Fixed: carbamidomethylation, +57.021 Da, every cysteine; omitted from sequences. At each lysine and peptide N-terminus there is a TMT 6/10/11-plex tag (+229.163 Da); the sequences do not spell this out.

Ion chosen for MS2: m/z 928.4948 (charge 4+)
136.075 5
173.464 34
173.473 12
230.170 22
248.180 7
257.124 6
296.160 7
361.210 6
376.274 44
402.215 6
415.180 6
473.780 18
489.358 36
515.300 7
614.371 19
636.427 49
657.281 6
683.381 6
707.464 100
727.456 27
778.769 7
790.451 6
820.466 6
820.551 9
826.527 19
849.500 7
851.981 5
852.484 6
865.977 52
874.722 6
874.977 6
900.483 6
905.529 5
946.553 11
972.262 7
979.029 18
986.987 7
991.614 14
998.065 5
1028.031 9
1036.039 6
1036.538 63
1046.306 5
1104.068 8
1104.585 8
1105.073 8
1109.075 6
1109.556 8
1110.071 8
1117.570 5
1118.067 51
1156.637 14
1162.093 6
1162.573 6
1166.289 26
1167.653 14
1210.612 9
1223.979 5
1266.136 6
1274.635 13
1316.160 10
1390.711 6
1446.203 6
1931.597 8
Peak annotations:
y1 +K: 376.27
y2 +I: 489.36
y3 +F: 636.43
y4 +A: 707.46
y5 +I: 820.55
y7 +GN: 991.61
b2 +GD: 402.22
b3 +L: 515.30
b4 +V: 614.37
b5 +L: 727.46
b6 +V: 826.53
b9 +TND: 1156.64
b12(2+) +GCK: 865.98
b14(2+) +PE: 979.03
b15(2+) +D: 1036.54
b16(2+) +Y: 1118.07
b19(2+) +PSE: 1274.64
b23(2+): 1446.20
b15-17(2+): 1028.03
b16-18(2+): 1109.08
b16-17(2+): 1109.56
b19-17(2+): 1266.14
b20-18(2+): 1316.16
internal-PSET: 415.18
Imm-Y: 136.08
intact tag: 230.17
Candidate sequences:
1. GDLVLVTNDGCKPEDYPSETAGNIAFIK, 99%
Chemical formula: C156[13C]12H267N36[15N]3O52S
Theoretical neutral mass: 3709.9482 Da
Bond coverage: 17 of 27
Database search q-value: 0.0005
Protein: Peptide hydrolase (CTHT_0037000, G0S7N9)
Observed mass: 3709.950 Da
Order not fixed by the main ion series: G1-D2, T7-D9, G10-K12, P13-E14, P17-E19, T20-A21, G22-N23

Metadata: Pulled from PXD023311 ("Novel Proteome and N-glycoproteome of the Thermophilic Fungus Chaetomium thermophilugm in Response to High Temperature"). Organism(s): Thermochaetoides thermophila. The sample: strain: CGMCC 3.17990; material: mycelium; medium: CCM medium; time: 3 days growth; temperature: 30, 50 and 55 °C mixed in one TMT set; fraction: 18. Digestion was done with trypsin. Instrument: Q Exactive Plus (fragmentation by HCD).